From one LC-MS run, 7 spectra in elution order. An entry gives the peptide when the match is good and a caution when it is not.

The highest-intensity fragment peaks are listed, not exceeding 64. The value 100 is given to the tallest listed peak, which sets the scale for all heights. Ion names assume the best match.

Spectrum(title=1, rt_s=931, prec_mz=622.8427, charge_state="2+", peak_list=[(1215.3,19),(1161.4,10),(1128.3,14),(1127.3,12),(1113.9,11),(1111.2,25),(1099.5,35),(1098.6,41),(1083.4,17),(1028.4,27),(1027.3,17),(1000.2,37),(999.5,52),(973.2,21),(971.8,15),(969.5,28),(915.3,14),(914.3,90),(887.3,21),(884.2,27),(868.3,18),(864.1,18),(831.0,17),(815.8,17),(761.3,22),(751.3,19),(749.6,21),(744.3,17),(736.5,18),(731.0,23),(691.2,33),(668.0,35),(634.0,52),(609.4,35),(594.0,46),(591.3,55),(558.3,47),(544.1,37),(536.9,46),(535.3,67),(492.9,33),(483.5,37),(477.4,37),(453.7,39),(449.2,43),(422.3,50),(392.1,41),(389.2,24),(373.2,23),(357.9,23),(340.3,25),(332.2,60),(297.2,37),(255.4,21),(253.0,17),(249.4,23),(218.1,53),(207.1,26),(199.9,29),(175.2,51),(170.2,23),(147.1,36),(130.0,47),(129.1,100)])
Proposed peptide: unidentified

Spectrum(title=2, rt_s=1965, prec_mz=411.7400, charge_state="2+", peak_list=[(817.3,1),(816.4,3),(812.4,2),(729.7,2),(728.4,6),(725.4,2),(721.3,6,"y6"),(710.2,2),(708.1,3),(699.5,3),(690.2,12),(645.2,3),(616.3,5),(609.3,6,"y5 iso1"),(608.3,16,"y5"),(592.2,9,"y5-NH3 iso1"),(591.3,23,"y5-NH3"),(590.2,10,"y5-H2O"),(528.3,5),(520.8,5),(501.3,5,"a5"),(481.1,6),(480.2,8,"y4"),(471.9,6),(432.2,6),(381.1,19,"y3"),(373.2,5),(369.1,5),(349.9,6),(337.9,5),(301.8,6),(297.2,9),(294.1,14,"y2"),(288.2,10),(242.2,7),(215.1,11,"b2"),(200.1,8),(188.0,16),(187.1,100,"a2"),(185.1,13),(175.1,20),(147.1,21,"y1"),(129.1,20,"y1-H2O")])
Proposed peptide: TLQVSFK
P(correct): 0.95
PTMs: none
Molecular formula: C38H63N9O11
Monoisotopic mass: 821.4647 Da
Backbone bonds with an ion: 6 of 6

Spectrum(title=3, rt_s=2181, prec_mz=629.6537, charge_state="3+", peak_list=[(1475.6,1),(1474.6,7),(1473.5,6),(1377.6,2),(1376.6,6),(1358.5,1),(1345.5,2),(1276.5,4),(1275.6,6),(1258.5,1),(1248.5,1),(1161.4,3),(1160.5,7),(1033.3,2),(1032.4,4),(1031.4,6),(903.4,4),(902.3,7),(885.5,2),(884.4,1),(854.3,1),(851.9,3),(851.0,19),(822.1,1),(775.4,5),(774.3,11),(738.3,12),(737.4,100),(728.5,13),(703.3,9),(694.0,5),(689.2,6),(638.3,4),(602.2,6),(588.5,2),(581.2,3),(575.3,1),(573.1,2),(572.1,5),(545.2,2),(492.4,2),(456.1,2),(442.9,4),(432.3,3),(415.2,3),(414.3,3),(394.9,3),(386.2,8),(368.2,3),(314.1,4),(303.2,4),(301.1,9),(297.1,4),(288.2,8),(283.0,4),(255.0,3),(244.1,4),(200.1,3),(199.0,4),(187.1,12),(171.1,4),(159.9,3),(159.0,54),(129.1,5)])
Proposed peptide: none found

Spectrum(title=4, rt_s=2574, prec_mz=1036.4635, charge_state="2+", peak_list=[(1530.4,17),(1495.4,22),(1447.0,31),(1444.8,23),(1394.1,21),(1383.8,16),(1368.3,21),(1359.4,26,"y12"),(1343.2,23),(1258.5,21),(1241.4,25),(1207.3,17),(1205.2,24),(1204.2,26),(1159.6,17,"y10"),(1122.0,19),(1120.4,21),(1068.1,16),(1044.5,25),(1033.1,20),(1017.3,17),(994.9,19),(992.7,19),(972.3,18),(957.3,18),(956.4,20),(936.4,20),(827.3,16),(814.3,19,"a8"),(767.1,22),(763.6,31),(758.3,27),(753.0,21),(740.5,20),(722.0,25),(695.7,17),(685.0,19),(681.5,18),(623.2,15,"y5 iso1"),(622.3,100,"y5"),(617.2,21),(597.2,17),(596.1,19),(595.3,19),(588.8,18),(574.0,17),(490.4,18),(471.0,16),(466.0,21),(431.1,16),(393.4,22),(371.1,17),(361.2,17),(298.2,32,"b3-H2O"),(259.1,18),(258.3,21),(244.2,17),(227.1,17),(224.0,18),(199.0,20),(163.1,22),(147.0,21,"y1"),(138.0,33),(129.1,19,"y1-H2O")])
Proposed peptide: NNSVGLQEAYDGSDPSYQK
P(correct): 0.25
Runners-up: none of these, probability 0.75

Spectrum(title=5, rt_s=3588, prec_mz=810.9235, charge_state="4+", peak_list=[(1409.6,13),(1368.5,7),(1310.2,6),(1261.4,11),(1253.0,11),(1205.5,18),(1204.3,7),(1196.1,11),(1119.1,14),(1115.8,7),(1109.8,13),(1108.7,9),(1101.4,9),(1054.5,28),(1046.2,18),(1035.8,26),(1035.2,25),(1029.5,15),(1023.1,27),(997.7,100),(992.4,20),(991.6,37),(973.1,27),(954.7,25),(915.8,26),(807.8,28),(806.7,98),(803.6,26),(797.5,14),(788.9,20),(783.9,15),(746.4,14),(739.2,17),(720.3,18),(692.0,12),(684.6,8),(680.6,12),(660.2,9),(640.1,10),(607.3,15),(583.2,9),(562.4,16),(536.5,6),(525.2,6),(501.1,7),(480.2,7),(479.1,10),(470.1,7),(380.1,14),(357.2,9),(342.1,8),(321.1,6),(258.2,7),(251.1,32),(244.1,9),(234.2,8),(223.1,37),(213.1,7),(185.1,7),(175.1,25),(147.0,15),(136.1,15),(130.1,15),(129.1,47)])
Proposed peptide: none found

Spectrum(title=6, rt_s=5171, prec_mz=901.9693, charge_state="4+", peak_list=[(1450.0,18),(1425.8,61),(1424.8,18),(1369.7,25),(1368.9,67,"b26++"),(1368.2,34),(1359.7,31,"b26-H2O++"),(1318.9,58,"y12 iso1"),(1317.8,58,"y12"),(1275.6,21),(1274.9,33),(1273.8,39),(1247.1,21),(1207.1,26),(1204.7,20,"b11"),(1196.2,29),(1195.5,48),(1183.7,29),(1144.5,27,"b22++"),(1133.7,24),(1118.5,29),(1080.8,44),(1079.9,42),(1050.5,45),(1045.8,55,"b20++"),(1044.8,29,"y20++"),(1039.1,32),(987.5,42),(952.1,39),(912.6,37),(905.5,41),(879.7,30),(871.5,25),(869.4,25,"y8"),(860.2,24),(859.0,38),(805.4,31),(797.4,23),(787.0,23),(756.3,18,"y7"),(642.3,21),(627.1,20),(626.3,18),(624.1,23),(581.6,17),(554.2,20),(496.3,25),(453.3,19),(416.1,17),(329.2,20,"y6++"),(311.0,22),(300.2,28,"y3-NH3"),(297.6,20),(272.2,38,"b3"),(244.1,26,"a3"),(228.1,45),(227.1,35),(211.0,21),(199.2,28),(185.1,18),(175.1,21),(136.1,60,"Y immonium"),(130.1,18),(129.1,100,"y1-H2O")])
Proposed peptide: AAEYNVSPSVWEAIIGEVSSPTYEGVLVKPDVAK
P(correct): 0.50
Runners-up: none of these, probability 0.50

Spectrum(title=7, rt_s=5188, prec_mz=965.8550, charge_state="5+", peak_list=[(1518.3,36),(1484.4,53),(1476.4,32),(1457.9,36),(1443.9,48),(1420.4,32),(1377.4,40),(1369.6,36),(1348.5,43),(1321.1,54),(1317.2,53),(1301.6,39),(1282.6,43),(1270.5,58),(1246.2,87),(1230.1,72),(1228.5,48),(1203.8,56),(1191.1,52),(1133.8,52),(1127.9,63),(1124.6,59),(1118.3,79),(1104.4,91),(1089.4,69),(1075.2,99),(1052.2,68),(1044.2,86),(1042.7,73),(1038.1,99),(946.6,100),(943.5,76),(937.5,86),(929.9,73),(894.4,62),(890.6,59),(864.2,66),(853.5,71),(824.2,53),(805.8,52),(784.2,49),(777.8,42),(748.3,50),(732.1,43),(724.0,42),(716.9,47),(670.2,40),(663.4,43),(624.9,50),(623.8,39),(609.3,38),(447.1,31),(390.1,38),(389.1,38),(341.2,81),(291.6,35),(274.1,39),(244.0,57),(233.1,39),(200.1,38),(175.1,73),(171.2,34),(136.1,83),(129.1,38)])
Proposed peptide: unknown

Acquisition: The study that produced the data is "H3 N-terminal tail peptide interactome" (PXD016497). Derived from Xenopus laevis. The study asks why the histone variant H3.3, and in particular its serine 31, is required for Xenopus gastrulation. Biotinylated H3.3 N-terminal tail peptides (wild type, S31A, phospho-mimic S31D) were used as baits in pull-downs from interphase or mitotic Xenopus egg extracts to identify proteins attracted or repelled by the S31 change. Recorded for this sample: material: egg extract; extract: biotinylated H3.3 N-terminal tail peptide pull-down, streptavidin beads. The protease used was trypsin. Spectra from Orbitrap Fusion, fragmentation method HCD. Fragment m/z values are accurate only to about 0.5.